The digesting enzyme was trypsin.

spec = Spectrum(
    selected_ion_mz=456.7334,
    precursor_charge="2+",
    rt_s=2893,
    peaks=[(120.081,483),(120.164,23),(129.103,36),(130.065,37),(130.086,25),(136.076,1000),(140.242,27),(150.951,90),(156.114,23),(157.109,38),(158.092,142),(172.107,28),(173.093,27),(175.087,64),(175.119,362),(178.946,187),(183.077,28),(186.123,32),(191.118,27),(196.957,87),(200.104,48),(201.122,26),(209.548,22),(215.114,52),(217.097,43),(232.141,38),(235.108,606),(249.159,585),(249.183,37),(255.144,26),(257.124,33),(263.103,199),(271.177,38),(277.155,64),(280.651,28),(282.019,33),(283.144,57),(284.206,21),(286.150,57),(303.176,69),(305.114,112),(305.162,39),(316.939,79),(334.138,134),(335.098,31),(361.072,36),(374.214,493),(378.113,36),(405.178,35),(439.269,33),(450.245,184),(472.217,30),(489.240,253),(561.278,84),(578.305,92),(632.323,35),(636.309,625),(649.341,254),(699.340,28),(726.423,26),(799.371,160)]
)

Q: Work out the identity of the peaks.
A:
175.119	y1
232.141	y2
303.176	y3
374.214	y4
489.240	y5
636.309	y6
799.371	y7
277.155	b2
157.109	y1-H2O
158.092	y1-NH3
215.114	y2-NH3
286.150	y3-NH3
472.217	y5-NH3
249.159	a2
200.104	int. AAG
405.178	int. FDAA
120.081	imm(F)
136.076	imm(Y)

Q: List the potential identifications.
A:
  LYFDAAGR (prob. 99%)
Likely also present: DFAQGAFR [z=2] - b2 263.103, b3 334.138, y4 450.245, y5 578.305, y6 649.341